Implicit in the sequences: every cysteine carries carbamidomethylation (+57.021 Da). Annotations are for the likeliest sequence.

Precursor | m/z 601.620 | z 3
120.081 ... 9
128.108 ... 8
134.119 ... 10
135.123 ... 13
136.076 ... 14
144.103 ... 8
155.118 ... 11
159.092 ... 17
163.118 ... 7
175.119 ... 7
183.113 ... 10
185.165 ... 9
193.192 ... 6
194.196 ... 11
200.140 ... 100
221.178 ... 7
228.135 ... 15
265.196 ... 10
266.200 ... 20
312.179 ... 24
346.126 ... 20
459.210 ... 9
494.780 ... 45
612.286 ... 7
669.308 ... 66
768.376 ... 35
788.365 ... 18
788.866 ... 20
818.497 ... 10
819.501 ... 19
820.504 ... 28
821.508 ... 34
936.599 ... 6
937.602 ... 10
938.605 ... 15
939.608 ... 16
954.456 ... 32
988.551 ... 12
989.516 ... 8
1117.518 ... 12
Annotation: 175.119 -> y1 +R, 312.179 -> y2 +H, 612.286 -> y5 +AND, 669.308 -> y6 +G, 768.376 -> y7 +V, 954.456 -> y8 +W, 1117.518 -> y9 +Y, 788.365 -> y13^2+, 228.135 -> b2 +NI, 200.140 -> a2, 346.126 -> TED internal, 459.210 -> ITED internal, 136.076 -> Y immonium, 159.092 -> W immonium, 788.866 -> y13^2+ isotope
Candidate peptides:
1. NITEDLYWVGANDHR (secure, 99%)
Mods: none; Calculated monoisotopic mass: 1801.8384 Da; Explained intensity: 54%; Backbone bonds with an ion: 8 of 14; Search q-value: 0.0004; Neutral mass: 1801.838 Da

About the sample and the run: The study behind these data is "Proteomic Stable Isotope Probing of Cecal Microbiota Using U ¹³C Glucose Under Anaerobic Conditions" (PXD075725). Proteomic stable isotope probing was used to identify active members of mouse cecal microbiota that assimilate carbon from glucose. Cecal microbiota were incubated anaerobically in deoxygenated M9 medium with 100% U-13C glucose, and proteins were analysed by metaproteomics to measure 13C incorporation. Experimental condition: organism: mouse cecal microbiota; treatment: 100% U-13C glucose labelling; medium: deoxygenated M9 medium with 0.3 g/L sodium thioglycolate; setting: anaerobic incubation. Peptides were generated by digestion with trypsin. Recorded with HCD fragmentation (instrument: Orbitrap Fusion Lumos).